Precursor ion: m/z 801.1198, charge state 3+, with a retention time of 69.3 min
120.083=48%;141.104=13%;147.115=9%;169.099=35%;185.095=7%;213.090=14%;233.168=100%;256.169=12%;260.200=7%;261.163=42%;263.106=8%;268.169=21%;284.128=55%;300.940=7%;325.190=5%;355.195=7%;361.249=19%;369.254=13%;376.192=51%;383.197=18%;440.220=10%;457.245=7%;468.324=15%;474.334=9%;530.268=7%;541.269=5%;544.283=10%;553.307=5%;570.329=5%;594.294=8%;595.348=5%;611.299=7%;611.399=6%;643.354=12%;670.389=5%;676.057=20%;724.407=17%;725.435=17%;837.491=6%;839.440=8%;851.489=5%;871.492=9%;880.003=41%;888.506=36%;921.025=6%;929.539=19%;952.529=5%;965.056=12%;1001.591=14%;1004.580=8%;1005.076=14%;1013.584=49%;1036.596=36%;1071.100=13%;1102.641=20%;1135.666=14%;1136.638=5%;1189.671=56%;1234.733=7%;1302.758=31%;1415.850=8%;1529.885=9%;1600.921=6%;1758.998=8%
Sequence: IFDPAVGTANLLSTIYNHLTLK (99%)
Modifications: none
Monoisotopic mass: 2400.3053 Da
Intensity explained: 80%
Bonds covered: 20 of 21
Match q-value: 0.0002
Source protein: Class I SAM-dependent methyltransferase (RAK27_16390, A0AAW9JX71)
Location: 126-147
Species: Carnobacterium maltaromaticum
Annotated peaks: imm. F 120.083, int PA-CO 141.104, y(1) 147.115, int PA 169.099, int DP-CO 185.095, int DP 213.090, a(2) 233.168, y(2) 260.200, b(2) 261.163, int FD 263.106, int PAV 268.169, int DPA 284.128, int PAVG 325.190, y(3) 361.249, b(3) 376.192, int DPAV 383.197, y(4) 474.334, b(5) 544.283, y(5) 611.399, b(6) 643.354, y(19)+++ 676.057, y(6) 725.435, y(15)++ 851.489, y(16)-NH3++ 871.492, y(16)++ 880.003, y(7) 888.506, y(17)-NH3++ 921.025, y(17)++ 929.539, y(18)++ 965.056, y(8) 1001.591, y(19)-H2O++ 1004.580, y(19)-NH3++ 1005.076, y(19)++ 1013.584, y(20)++ 1071.100, y(9) 1102.641, y(10) 1189.671, y(11) 1302.758, y(12) 1415.850, y(13) 1529.885, y(14) 1600.921, y(16) 1758.998

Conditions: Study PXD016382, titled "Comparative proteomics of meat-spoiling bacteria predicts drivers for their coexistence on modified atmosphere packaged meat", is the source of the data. Conditions of this sample: material: bacterial cells; medium: meat simulation medium; time: exponential growth phase. Proteolytic enzyme: trypsin. Note that the data were acquired on Q Exactive HF-X with HCD fragmentation.